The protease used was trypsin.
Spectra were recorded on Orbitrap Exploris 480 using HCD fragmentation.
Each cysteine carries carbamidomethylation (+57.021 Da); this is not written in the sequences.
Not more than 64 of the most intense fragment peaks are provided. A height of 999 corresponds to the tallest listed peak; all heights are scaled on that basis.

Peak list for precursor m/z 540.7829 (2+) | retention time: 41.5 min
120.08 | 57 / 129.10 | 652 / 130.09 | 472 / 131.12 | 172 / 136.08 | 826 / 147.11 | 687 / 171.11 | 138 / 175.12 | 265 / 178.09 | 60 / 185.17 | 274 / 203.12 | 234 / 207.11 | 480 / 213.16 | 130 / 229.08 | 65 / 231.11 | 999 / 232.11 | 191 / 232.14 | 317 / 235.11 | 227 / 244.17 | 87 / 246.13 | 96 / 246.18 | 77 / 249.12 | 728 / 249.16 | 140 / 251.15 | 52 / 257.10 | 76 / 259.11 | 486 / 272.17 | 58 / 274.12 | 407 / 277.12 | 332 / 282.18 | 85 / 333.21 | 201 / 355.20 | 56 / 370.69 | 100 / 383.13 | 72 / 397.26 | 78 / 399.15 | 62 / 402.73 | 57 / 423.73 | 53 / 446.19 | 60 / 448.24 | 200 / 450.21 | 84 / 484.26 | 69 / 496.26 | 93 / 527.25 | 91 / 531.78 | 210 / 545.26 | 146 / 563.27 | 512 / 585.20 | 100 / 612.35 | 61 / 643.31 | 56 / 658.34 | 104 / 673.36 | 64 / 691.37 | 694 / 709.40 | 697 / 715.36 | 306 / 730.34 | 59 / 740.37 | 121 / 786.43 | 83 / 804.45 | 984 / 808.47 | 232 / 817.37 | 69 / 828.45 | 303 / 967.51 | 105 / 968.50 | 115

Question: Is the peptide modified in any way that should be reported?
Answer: Yes. Modification list: acetylation on the N-terminus.

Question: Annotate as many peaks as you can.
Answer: 147.11: y1, 246.18: y2, 333.21: y3, 448.24: y4, 563.27: y5, 691.37: y6, 804.45: y7, 402.73: y7^2, 967.51: y8, 484.26: y8^2, 277.12: b2, 129.10: y1-H2O, 130.09: y1-NH3, 545.26: y5-H2O, 673.36: y6-H2O, 786.43: y7-H2O, 259.11: b2-H2O, 730.34: b6-H2O, 817.37: b7-H2O, 249.12: a2, 531.78: prec-H2O^2, 446.19: int(KDDS), 136.08: immonium Y

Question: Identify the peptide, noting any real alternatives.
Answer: (ac)-AYIKDDSVK
Probability correct: 0.90
Runners-up: nothing close